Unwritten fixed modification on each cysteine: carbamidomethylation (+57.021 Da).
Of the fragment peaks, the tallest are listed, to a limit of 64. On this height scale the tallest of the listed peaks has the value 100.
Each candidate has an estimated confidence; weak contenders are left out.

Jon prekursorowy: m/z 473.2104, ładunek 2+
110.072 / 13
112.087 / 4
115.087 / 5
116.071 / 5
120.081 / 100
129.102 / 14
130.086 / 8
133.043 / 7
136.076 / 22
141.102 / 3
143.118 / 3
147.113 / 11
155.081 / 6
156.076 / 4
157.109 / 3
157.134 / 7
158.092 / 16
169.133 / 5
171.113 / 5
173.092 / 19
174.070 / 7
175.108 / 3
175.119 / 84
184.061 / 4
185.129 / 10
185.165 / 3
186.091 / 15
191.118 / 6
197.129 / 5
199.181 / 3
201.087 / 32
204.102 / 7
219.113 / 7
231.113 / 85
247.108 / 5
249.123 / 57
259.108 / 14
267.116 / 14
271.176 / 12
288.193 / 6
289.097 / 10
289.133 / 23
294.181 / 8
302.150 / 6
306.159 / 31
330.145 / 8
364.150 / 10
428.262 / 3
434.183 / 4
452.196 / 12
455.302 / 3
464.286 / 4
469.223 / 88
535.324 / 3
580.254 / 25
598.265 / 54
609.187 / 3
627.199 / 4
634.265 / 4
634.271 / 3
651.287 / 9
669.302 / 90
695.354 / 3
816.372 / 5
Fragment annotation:
mz,ion
175.119,y1+
306.159,y2+
469.223,y3+
598.265,y4+
669.302,y5+
816.372,y6+
157.109,y1-H2O+
158.092,y1-NH3+
289.133,y2-NH3+
452.196,y3-NH3+
580.254,y4-H2O+
651.287,y5-H2O+
259.108,b2-H2O+
330.145,b3-H2O+
249.123,a2+
173.092,AE-CO internal
191.118,FA-CO internal
201.087,AE internal
219.113,FA internal
364.150,AEY internal
112.087,imm. R-NH3
120.081,imm. F
136.076,imm. Y
Top hit: EFAEYMR, confident
Modifications: none
Theoretical neutral mass: 944.4062 Da
Precursor error: +0.0 ppm
Measured neutral mass: 944.406 Da

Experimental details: The study's record names Spodoptera frugiperda and Trichoplusia ni. Sample details: strain: Sf21; material: cells; extract: tryptic peptides, high pH reversed-phase prefractionated; method: MaxQuant Andromeda peak list, HCD FTMS. The digest was prepared with trypsin. Fragment m/z values are singly charged equivalents where a charge could be assigned, and as recorded otherwise.